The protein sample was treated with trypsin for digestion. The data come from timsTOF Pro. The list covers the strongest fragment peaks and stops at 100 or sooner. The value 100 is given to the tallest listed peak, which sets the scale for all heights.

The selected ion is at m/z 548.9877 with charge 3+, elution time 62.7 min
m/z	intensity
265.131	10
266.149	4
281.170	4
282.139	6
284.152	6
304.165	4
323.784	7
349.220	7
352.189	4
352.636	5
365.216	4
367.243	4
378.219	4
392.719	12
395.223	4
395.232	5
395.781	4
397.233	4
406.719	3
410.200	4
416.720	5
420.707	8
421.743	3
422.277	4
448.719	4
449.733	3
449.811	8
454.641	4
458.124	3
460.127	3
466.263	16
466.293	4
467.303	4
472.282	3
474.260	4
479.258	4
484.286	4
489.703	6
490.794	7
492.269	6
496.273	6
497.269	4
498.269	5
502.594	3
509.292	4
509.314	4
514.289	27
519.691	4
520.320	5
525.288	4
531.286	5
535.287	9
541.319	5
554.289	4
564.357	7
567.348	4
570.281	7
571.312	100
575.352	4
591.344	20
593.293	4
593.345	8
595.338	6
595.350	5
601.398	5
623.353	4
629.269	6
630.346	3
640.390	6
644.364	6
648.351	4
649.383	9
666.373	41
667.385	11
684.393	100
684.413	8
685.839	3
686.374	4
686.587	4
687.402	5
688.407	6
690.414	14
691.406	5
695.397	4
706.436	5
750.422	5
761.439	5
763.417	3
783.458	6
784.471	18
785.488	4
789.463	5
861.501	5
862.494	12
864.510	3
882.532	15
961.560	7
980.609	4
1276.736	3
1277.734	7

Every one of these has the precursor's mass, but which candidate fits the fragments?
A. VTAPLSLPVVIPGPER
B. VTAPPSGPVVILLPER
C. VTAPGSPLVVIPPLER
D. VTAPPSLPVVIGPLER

VTAPPSLPVVIGPLER, listed as D. The b and y ions that match come to 2 for A, 4 for B, 3 for C and 9 for D.

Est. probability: 99%
Ions assigned: 571.31 = y5 | 684.39 = y6 | 666.37 = b7 | 514.29 = y4 | 591.34 = internal PPSLPV | 466.26 = b5 | 882.53 = y8 | 862.49 = b9 | 535.29 = b6-H2O | 961.56 = b10 | 783.46 = y7 | 282.14 = internal PPS | 687.40 = y13 2+ | 266.15 = internal APP | 395.22 = internal PPSL | 497.27 = y4-NH3 | 554.29 = y5-NH3 | 1276.74 = y12 | 864.51 = y8-H2O | 763.42 = b8